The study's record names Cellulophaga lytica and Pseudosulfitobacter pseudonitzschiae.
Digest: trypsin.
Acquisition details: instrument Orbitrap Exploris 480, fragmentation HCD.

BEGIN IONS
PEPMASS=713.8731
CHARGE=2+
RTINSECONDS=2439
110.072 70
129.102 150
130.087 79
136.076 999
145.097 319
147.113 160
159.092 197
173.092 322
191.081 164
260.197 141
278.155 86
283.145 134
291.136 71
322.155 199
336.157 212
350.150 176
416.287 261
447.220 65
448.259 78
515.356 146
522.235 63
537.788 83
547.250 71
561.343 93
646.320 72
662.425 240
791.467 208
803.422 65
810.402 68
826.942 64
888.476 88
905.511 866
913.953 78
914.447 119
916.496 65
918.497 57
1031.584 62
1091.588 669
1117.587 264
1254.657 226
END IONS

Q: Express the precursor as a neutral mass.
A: Result 1425.732 Da; calc: (m/z − 1.00728) × 2.

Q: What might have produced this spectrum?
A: TAYWNEFVGVIK [very strong, 99%]

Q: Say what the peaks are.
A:
y(1): 147.113
y(2): 260.197
y(4): 416.287
y(5): 515.356
y(6): 662.425
y(7): 791.467
y(8): 905.511
y(9): 1091.588
y(10): 1254.657
b(2): 173.092
b(3): 336.157
b(4): 522.235
y(1)-H2O: 129.102
y(1)-NH3: 130.087
y(8)-NH3: 888.476
y(9)-NH3++: 537.788
a(2): 145.097
int(YW-CO): 322.155
int(YW): 350.150
imm. Y: 136.076
imm. W: 159.092

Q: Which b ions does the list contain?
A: b2, b3 and b4.